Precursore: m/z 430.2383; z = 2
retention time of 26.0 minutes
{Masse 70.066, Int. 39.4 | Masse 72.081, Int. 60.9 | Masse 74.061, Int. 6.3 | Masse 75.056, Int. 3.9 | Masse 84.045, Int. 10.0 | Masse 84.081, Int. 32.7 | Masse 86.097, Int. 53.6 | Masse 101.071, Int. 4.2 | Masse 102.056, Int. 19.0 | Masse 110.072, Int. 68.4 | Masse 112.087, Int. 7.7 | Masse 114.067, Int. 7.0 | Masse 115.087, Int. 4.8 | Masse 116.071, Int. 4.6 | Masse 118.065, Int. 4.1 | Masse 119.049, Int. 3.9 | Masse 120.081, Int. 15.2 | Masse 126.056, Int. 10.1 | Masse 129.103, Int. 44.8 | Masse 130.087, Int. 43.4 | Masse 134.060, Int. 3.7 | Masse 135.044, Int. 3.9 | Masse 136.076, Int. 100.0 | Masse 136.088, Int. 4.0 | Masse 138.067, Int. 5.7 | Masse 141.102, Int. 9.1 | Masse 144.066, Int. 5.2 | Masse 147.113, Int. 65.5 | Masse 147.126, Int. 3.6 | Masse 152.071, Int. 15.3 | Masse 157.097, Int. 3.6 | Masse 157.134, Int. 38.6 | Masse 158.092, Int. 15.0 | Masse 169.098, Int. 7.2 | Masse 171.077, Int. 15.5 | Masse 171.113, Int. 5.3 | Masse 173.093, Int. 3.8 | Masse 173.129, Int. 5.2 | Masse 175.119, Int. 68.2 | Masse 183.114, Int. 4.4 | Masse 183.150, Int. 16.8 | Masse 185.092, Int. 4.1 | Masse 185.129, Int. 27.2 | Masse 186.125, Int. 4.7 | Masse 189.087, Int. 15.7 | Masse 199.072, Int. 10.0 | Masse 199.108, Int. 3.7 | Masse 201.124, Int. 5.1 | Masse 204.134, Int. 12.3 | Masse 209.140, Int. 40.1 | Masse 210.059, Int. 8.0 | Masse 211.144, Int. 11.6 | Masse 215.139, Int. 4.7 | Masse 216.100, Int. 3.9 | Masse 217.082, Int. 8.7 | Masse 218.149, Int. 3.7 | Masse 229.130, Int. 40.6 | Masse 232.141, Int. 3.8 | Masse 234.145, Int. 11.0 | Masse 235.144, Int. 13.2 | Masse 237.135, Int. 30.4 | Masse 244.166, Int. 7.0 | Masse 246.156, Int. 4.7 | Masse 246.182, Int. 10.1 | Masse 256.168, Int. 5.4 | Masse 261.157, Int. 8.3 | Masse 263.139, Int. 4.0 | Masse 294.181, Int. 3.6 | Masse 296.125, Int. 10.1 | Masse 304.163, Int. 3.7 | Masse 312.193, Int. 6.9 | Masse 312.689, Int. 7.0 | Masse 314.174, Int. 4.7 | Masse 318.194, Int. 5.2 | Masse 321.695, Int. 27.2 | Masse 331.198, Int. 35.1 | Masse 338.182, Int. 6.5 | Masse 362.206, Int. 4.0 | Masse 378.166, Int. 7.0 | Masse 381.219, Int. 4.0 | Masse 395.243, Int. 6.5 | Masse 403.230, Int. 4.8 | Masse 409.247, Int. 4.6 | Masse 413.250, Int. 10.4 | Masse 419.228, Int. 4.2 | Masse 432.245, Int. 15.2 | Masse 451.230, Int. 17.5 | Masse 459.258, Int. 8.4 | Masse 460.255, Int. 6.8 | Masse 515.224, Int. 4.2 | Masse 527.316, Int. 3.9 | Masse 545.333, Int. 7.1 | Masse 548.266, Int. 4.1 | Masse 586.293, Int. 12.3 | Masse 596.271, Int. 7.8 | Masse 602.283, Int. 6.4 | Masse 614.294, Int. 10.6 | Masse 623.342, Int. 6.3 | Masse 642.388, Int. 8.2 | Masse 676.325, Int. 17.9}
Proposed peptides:
  HVVDYVK [0.90]
PTMs: none
Precursor error: +2.4 ppm
Share of listed intensity explained: 38%
Bonds covered: 4 of 6
Protein: Cullin-associated NEDD8-dissociated protein 1 (cand-1, G5ED41)
Position in protein: 680-686
Neutral mass: 858.462 Da
Stretches of unproven order: H1-V2, V3-D4
Ion assignments:
136.076	imm Y
110.072	imm H
147.113	y1
72.081	imm V
129.103	y1-H2O
130.087	y1-NH3
209.140	a2
84.081	imm K-NH3
237.135	b2
451.230	b4
614.294	b5
246.182	y2
378.166	internal VDY
623.342	y5
318.194	b3-H2O
314.174	internal VVD
409.247	y3

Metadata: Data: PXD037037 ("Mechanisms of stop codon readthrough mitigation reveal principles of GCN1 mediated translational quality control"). The study covers Caenorhabditis elegans and Homo sapiens. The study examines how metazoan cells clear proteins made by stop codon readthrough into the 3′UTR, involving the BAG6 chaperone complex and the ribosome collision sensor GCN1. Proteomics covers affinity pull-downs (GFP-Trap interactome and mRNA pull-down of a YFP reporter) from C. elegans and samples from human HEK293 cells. Digestion enzyme: trypsin. MS2 spectra: HCD, acquired on Q Exactive HF.